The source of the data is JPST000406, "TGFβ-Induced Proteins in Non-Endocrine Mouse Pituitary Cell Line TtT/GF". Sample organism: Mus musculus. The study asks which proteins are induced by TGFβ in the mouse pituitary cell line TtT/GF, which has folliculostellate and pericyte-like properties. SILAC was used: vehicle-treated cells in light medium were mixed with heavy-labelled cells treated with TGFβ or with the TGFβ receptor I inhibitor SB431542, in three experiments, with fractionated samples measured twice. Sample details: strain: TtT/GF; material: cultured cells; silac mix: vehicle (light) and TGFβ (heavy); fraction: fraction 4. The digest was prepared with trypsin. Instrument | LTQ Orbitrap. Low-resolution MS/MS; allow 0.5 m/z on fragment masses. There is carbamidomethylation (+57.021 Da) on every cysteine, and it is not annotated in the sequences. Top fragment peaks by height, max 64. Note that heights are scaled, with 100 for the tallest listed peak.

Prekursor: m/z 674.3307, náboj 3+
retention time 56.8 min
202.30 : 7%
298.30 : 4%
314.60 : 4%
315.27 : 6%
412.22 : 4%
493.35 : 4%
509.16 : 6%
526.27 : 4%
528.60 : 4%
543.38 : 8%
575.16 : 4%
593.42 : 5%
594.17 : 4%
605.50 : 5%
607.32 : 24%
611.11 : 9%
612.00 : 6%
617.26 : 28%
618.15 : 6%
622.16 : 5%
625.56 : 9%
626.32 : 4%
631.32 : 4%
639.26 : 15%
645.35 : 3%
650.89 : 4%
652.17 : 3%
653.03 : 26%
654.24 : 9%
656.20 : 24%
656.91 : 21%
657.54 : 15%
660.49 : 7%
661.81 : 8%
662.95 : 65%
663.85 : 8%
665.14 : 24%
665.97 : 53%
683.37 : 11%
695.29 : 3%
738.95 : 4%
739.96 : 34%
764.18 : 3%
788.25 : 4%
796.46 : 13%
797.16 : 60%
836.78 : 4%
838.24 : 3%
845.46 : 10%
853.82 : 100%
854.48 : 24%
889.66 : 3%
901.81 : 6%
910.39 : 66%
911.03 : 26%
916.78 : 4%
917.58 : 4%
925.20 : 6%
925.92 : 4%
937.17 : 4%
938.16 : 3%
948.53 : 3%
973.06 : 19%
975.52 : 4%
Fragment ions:
975.52	y8
683.37	y11^2+
739.96	y12^2+
797.16	y13^2+
910.39	y15^2+
607.32	y15^3+
656.20	b6
660.49	b12^2+
639.26	b6-17
543.38	b5 or y9-18^2+
617.26	y10-17^2+ or y10-18^2+
853.82	y14^2+ or b15^2+
First choice: SNLNNIDFQMAAEEEK[Label:13C(6)]R[Label:13C(6)], 0.90
Mods: a heavy SILAC label on K16 and a heavy SILAC label on R17; Monoisotopic mass: 2019.9723 Da; Matched intensity: 44%; Cleavages seen: 6 of 16; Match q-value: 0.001; From protein: Adenylosuccinate lyase (Adsl, P54822); Taxon: Mus musculus; Observed mass: 2019.970 Da; Residues the ladder does not order: S1-N2, L3-N4, D7-Q9, M10-A12, E13-R17